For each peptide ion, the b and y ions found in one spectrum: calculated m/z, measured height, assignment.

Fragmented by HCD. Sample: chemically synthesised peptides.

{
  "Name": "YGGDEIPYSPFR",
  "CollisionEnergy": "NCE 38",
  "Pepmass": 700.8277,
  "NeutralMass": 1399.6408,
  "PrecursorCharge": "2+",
  "ms2": {"175.119": [0.12, "y1"], "221.092": [0.11, "b2"], "278.114": [0.06, "b3"], "393.140": [0.11, "b4"], "419.240": [0.10, "y3"], "506.272": [0.07, "y4"], "522.183": [0.04, "b5"], "669.336": [0.05, "y5"], "766.388": [1.00, "y6"], "879.472": [0.10, "y7"], "1008.515": [0.06, "y8"], "1123.542": [0.02, "y9"], "1180.563": [0.03, "y10"], "1237.585": [0.06, "y11"]}
}

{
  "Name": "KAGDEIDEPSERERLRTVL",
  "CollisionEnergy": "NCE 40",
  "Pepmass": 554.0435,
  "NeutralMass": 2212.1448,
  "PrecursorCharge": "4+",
  "ms2": {"132.102": [0.25, "y1"], "200.139": [0.07, "b2"], "257.161": [0.04, "b3"], "348.221": [0.07, "y8³⁺"], "372.188": [0.11, "b4"], "379.256": [0.09, "y6²⁺"], "443.777": [0.04, "y7²⁺"], "452.597": [1.00, "y11³⁺"], "488.319": [0.04, "y4"], "495.611": [0.84, "y12³⁺"], "501.230": [0.15, "b5"], "521.828": [0.13, "y8²⁺"], "533.953": [0.15, "y13³⁺"], "571.648": [0.15, "y14³⁺"], "601.403": [0.05, "y5"], "614.314": [0.07, "b6"], "614.662": [0.24, "y15³⁺"], "629.865": [0.07, "y10²⁺"], "653.004": [0.13, "y16³⁺"], "672.012": [0.35, "y17³⁺"], "678.391": [0.62, "y11²⁺"], "695.691": [0.44, "y18³⁺"], "729.341": [0.15, "b7"], "742.913": [0.35, "y12²⁺"], "757.504": [0.04, "y6"], "800.426": [0.38, "y13²⁺"], "856.968": [0.11, "y14²⁺"], "921.489": [0.09, "y15²⁺"], "1007.514": [0.04, "y17²⁺"]}
}

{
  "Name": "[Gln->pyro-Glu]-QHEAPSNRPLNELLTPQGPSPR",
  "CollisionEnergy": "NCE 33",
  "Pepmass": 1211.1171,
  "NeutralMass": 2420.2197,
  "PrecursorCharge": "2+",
  "ms2": {"175.119": [0.11, "y1"], "249.098": [0.17, "b2"], "272.172": [0.20, "y2"], "378.141": [0.41, "b3"], "449.178": [0.51, "b4"], "456.257": [0.13, "y4"], "513.278": [0.23, "y5"], "678.818": [0.08, "b12²⁺"], "735.360": [0.07, "b13²⁺"], "738.389": [0.59, "y7"], "747.306": [0.05, "b7"], "837.968": [0.11, "y15²⁺"], "839.437": [0.19, "y8"], "903.407": [0.32, "b8"], "952.521": [0.15, "y9"], "987.032": [0.22, "y18²⁺"], "1022.550": [1.00, "y19²⁺"], "1065.605": [0.30, "y10"], "1087.072": [0.06, "y20²⁺"], "1227.587": [0.07, "b11"], "1308.691": [0.08, "y12"], "1356.629": [0.18, "b12"], "1469.713": [0.08, "b13"], "1518.828": [0.54, "y14"], "1582.797": [0.08, "b14"], "1683.845": [0.21, "b15"]}
}

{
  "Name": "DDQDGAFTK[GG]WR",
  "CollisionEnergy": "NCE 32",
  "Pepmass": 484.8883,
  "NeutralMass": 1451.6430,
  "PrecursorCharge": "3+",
  "ms2": {"175.119": [0.38, "y1"], "231.061": [0.25, "b2"], "302.172": [0.06, "y3²⁺"], "352.696": [0.13, "y4²⁺"], "359.120": [0.10, "b3"], "361.198": [0.82, "y2"], "426.230": [0.15, "y5²⁺"], "474.147": [0.05, "b4"], "547.773": [0.02, "y8²⁺"], "602.205": [0.06, "b6"], "603.336": [0.70, "y3"], "704.384": [1.00, "y4"], "851.452": [0.43, "y5"], "922.489": [0.08, "y6"], "979.511": [0.15, "y7"], "1094.538": [0.08, "y8"]}
}

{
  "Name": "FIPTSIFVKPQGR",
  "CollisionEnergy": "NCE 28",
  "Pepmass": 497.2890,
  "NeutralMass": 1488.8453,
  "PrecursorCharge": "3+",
  "ms2": {"229.130": [0.01, "y4²⁺"], "261.160": [0.08, "b2"], "416.245": [0.03, "y7²⁺"], "457.252": [0.12, "y4"], "472.787": [0.02, "y8²⁺"], "516.303": [0.13, "y9²⁺"], "546.292": [0.03, "b5"], "566.827": [0.13, "y10²⁺"], "585.347": [0.06, "y5"], "615.354": [1.00, "y11²⁺"], "684.415": [0.05, "y6"], "831.484": [0.08, "y7"], "1031.600": [0.02, "y9"]}
}

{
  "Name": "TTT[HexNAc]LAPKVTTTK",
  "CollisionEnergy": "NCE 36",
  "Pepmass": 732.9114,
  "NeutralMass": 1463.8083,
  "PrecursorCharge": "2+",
  "ms2": {"147.113": [0.04, "y1"], "203.103": [0.10, "b2"], "248.160": [0.04, "y2"], "349.208": [0.04, "y3"], "387.740": [0.05, "y7²⁺"], "423.258": [0.04, "y8²⁺"], "450.256": [0.11, "y4"], "479.800": [0.03, "y9²⁺"], "549.324": [0.09, "y5"], "631.864": [0.10, "y10²⁺"], "677.419": [0.03, "y6"], "774.472": [1.00, "y7"], "845.509": [0.29, "y8"], "958.593": [0.12, "y9"], "1262.720": [0.54, "y10"]}
}

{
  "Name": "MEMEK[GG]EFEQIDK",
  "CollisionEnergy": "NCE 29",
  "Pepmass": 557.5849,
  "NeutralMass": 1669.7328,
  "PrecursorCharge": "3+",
  "ms2": {"147.113": [0.24, "y1"], "261.090": [1.00, "b2"], "262.140": [0.47, "y2"], "375.224": [0.31, "y3"], "390.200": [0.06, "y6²⁺"], "392.131": [0.11, "b3"], "446.681": [0.03, "b6²⁺"], "503.282": [0.29, "y4"], "521.173": [0.13, "b4"], "575.791": [0.34, "y8²⁺"], "632.325": [0.55, "y5"], "640.312": [0.14, "y9²⁺"], "705.832": [0.53, "y10²⁺"], "763.311": [0.05, "b5"], "770.353": [0.19, "y11²⁺"], "779.393": [0.88, "y6"], "892.354": [0.07, "b6"], "908.436": [0.49, "y7"], "1150.574": [0.16, "y8"], "1279.616": [0.04, "y9"]}
}

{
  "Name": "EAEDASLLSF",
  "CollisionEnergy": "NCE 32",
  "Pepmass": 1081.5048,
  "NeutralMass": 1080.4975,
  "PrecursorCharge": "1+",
  "ms2": {"166.086": [0.18, "y1"], "201.087": [0.62, "b2"], "253.118": [0.32, "y2"], "330.130": [0.40, "b3"], "366.202": [0.16, "y3"], "445.157": [0.70, "b4"], "516.194": [0.66, "b5"], "603.226": [1.00, "b6"], "716.310": [0.86, "b7"], "829.394": [0.26, "b8"]}
}

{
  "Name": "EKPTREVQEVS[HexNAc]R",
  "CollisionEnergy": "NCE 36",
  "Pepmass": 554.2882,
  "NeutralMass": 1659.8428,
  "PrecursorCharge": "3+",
  "ms2": {"175.119": [0.17, "y1"], "549.283": [0.02, "b9²⁺"], "653.833": [0.02, "y9²⁺"], "693.341": [0.02, "y4"], "702.360": [1.00, "y10²⁺"], "968.516": [0.01, "b8"], "1097.559": [0.06, "b9"], "1196.627": [0.02, "b10"]}
}

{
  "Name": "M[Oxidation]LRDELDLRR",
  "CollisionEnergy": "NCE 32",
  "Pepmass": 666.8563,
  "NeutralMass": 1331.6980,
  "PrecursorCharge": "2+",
  "ms2": {"175.119": [1.00, "y1"], "261.127": [0.01, "b2"], "331.220": [0.02, "y2"], "401.233": [0.02, "y6²⁺"], "417.228": [0.03, "b3"], "444.304": [0.35, "y3"], "458.746": [0.01, "y7²⁺"], "532.255": [0.09, "b4"], "559.331": [0.01, "y4"], "579.800": [0.12, "b9²⁺"], "593.339": [0.03, "y9²⁺"], "661.297": [0.04, "b5"], "672.415": [0.03, "y5"], "801.458": [0.08, "y6"], "889.408": [0.36, "b7"], "916.485": [0.02, "y7"], "1002.492": [0.02, "b8"], "1158.594": [0.15, "b9"]}
}

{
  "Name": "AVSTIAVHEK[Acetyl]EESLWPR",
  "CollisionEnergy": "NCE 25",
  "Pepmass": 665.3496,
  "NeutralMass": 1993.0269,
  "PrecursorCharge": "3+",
  "ms2": {"171.113": [0.13, "b2"], "258.145": [0.02, "b3"], "272.172": [0.03, "y2"], "458.251": [0.03, "y3"], "472.277": [0.01, "b5"], "571.335": [0.02, "y4"], "658.367": [0.03, "y5"], "676.833": [0.05, "y10²⁺"], "726.367": [0.05, "y11²⁺"], "761.886": [0.16, "y12²⁺"], "787.410": [0.02, "y6"], "818.428": [0.13, "y13²⁺"], "868.952": [0.12, "y14²⁺"], "912.468": [1.00, "y15²⁺"], "916.452": [0.01, "y7"], "1215.600": [0.01, "y9"], "1352.659": [0.02, "y10"]}
}

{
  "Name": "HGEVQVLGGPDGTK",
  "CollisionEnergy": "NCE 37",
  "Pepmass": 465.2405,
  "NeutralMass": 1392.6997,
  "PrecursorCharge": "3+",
  "ms2": {"147.113": [0.10, "y1"], "195.088": [0.25, "b2"], "212.103": [0.03, "b4²⁺"], "248.160": [0.09, "y2"], "259.134": [0.07, "y5²⁺"], "276.132": [0.07, "b5²⁺"], "305.182": [0.44, "y3"], "324.130": [0.44, "b3"], "420.209": [0.07, "y4"], "423.199": [0.67, "b4"], "517.262": [0.21, "y5"], "551.257": [1.00, "b5"], "574.283": [0.21, "y6"], "631.305": [0.93, "y7"], "650.326": [0.38, "b6"], "744.389": [0.20, "y8"], "843.457": [0.03, "y9"]}
}

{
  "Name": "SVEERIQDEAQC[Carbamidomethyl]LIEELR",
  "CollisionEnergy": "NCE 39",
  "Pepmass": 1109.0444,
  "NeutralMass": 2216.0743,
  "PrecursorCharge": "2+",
  "ms2": {"175.119": [0.96, "y1"], "187.108": [0.39, "b2"], "288.203": [1.00, "y2"], "316.150": [0.21, "b3"], "417.246": [0.35, "y3"], "445.193": [0.05, "b4"], "543.757": [0.06, "b9²⁺"], "546.288": [0.18, "y4"], "579.275": [0.08, "b10²⁺"], "601.294": [0.32, "b5"], "643.305": [0.07, "b11²⁺"], "659.372": [0.12, "y5"], "714.378": [0.06, "b6"], "723.320": [0.09, "b12²⁺"], "772.456": [0.09, "y6"], "842.437": [0.23, "b7"], "886.952": [0.16, "y14²⁺"], "932.487": [0.18, "y7"], "951.473": [0.38, "y15²⁺"], "957.464": [0.93, "b8"], "1060.546": [0.13, "y8"], "1086.506": [0.28, "b9"], "1131.583": [0.37, "y9"], "1157.543": [0.24, "b10"], "1260.625": [0.72, "y10"], "1285.602": [0.20, "b11"], "1375.652": [0.19, "y11"], "1445.633": [0.09, "b12"], "1503.711": [0.19, "y12"], "1558.717": [0.10, "b13"], "1616.795": [0.19, "y13"], "1671.801": [0.09, "b14"], "1929.886": [0.07, "b16"]}
}